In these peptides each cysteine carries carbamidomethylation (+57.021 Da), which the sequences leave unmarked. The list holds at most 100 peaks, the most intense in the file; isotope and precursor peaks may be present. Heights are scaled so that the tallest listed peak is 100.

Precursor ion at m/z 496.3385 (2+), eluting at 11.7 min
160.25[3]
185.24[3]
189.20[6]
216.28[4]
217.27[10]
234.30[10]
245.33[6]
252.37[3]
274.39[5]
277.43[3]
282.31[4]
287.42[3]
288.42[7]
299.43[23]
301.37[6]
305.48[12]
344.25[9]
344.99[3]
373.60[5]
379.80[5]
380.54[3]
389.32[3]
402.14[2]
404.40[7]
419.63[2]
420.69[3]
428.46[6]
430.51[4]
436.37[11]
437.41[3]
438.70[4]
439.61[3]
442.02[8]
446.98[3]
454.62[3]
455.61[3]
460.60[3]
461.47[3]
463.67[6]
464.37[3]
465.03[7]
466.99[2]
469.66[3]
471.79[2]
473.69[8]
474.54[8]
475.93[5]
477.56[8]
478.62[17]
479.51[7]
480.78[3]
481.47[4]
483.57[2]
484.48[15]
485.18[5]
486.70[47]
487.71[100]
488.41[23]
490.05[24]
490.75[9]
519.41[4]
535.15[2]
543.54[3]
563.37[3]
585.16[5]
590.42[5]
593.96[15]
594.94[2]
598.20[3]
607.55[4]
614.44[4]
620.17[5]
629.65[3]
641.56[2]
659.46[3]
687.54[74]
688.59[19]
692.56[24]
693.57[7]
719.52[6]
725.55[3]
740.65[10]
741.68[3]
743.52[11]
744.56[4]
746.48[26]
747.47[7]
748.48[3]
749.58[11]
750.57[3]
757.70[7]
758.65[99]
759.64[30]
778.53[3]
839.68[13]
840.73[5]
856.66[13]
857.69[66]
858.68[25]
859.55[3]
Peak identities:
y2	252.37
y5	519.41
y6	590.42
y7	687.54
y7^2+	344.25
y8	758.65
y9	857.69
b2	234.30
b3	305.48
b7	641.56
b8	740.65
b9	839.68
y4-H2O	404.40
b2-H2O	216.28
b2-NH3	217.27
parent-H2O^2+	487.71
y7 isotope	688.59
b8 isotope	741.68
y8 isotope	759.64
y9 isotope	858.68
Match: K(+6)VAPAPAVVK(+6)
Conf.: 0.99
Elemental formula: C34[13C]12H82N12O11 | Precursor error: -0.4 ppm | Intensity explained: 48% | Bonds covered: 8 of 9 | Protein match: Large ribosomal subunit protein eL8 (RPL7A, P62424) | Measured neutral mass: 990.662 Da | Residues the ladder does not order: P6-A7

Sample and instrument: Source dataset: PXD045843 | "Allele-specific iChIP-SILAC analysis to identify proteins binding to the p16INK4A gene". Source organism: Homo sapiens. Recorded for this sample: strain: HCT116; material: cells; treatment: anti-FLAG immunoprecipitation (iChIP of p16INK4A locus). Digest: trypsin. Run on LTQ Orbitrap Velos, fragmented with CID. Fragment tolerance: 0.5 m/z.